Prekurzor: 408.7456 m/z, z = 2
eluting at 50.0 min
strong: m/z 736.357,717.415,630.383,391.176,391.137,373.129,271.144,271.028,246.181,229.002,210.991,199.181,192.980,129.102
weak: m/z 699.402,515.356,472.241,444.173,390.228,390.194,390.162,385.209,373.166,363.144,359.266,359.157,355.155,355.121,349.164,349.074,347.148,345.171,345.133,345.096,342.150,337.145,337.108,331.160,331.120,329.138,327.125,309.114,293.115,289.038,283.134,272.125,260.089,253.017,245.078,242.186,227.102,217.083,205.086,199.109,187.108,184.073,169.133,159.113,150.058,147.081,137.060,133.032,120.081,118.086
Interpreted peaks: {"y1": 118.086, "y2": 246.181, "y3": 359.266, "y5": 515.356, "y6": 630.383, "y7": 717.415, "b2": 187.108, "b4": 359.157, "b7": 699.402, "a2": 159.113, "a4": 331.160}
Ranked matches:
- VSDGVIKV, 99%
Elemental formula: C36H65N9O12
Calculated monoisotopic mass: 815.4753 Da
Backbone bonds with an ion: 7 of 7
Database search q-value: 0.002
Source protein: Cofilin-1 (CFL1, P23528)
Position in protein: 7-14
Protein's organism: Homo sapiens
Order taken from the database: none

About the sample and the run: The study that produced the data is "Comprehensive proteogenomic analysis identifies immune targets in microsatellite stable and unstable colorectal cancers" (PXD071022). This one is from Homo sapiens. Experimental condition: material: primary tumor tissue (large intestine); clinical group: colorectal adenocarcinoma; extract: HLA class I peptides (W6/32 immunoprecipitation). Enzyme: none (no digestion step). The peptides were measured on Orbitrap Ascend.